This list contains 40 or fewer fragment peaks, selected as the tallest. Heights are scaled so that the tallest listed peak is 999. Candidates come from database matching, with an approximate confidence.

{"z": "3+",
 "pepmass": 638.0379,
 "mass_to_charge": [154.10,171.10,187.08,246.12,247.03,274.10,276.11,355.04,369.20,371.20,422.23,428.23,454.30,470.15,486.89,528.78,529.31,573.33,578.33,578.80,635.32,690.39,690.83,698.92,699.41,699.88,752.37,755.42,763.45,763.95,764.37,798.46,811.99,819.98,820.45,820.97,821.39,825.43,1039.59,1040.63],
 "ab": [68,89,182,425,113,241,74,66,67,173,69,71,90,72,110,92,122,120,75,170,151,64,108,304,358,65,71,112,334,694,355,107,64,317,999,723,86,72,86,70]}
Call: SWLEQLVTLIRPSLTR
Probability: 99%
Matched intensity: 50%
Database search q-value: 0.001
Precursor neutral mass: 1911.092 Da
Residues the ladder does not order: S1-W2, T8-R11, P12-L14, T15-R16
Assignments: a2 = 246.12, b2 = 274.10, y2 = 276.11, b3-H2O = 369.20, y3-H2O = 371.20, y9²⁺ = 529.31, y5 = 573.33, y10²⁺ = 578.80, y11²⁺ = 635.32, y12²⁺ = 699.41, y13²⁺ = 763.95, y14²⁺ = 820.45, y7-NH3 = 825.43, y9-NH3 = 1039.59, y9-NH3 13C = 1040.63

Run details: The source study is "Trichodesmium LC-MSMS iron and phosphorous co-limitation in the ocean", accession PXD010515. Species sampled: Trichodesmium erythraeum IMS101. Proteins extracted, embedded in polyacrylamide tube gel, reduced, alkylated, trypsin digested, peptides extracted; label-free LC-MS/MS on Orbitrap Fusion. Experimental condition: strain: IMS101. Enzyme used for proteolysis: trypsin. Mass spectrometer: Orbitrap Fusion. Expect fragment mass errors of up to 0.5 m/z.